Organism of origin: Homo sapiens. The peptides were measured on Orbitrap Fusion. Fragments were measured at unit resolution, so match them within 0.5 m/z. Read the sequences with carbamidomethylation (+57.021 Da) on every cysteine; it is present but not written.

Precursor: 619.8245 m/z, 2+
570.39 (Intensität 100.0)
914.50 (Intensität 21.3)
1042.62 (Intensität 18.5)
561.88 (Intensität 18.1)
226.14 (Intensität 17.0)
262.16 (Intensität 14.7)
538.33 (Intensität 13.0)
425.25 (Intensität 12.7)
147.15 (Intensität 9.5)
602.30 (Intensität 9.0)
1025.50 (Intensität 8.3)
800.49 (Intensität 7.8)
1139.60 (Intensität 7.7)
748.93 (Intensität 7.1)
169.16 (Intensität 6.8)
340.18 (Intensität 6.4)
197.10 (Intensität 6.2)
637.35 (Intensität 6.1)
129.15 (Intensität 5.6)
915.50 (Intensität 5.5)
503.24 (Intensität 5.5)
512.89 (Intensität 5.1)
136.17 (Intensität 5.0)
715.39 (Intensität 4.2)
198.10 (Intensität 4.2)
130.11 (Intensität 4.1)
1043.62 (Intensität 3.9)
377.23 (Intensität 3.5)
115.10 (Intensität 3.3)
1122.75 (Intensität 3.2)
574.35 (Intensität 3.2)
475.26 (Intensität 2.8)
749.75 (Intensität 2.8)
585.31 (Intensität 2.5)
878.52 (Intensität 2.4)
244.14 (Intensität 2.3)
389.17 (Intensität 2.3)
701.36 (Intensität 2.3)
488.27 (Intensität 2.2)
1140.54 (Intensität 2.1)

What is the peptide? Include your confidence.
VDQT(ph)LSALALK [98%]

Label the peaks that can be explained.
ion	m/z
y1-H2O	129.15
y1	147.15
b2-H2O	197.10
y9(2+)	512.89
y6-NH3	585.31
y6	602.30
b5	637.35
y7	715.39
y8-H2O	878.52
y10	1139.60
y10 iso1	1140.54

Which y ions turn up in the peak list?
y1, y6, y7, y9 and y10.

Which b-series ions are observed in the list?
b5.